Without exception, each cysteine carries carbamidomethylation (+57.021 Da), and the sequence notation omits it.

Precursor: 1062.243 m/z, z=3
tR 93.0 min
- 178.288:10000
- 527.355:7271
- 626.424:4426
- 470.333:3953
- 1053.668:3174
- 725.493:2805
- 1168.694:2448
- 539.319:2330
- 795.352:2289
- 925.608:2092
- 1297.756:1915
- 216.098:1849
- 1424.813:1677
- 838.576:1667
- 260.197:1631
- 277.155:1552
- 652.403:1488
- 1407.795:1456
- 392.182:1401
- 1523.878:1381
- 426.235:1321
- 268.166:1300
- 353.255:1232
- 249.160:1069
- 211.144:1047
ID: IYDTSSQPLSQILSQVQQDGASIVVGPLLK [90%]
Molecular formula: C141H234N36O47
Calculated monoisotopic mass: 3183.7027 Da
Intensity explained: 79%
Residues the ladder does not order: I1-Y2, T4-Q7, P8-Q15, G20-A21, P27-L28, L29-K30
Peak assignments: 211.144 internal-PL; 216.098 internal-SQ; 249.160 a2; 260.197 y2; 268.166 internal-GPL; 277.155 b2; 392.182 b3; 426.235 internal-SQPL; 470.333 y4; 527.355 y5; 539.319 internal-PLSQI; 626.424 y6; 652.403 internal-PLSQIL; 725.493 y7; 795.352 b7; 838.576 y8; 925.608 y9; 1053.668 y11; 1168.694 y12; 1407.795 y14-NH3; 1424.813 y14; 1523.878 y15

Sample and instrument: Sample species: Escherichia coli. Experimental condition: run type: fraction series; strain: K12; material: affinity pull-down eluate from cell lysate; genotype: SPA-tagged yacL; treatment: anti-FLAG pull-down, bait YacL; extract: sulfo-SDA crosslinked tryptic peptides, peptide size exclusion fraction; fraction: SEC fraction 07. Cleavage enzyme: trypsin. The instrument used was Orbitrap Fusion Lumos.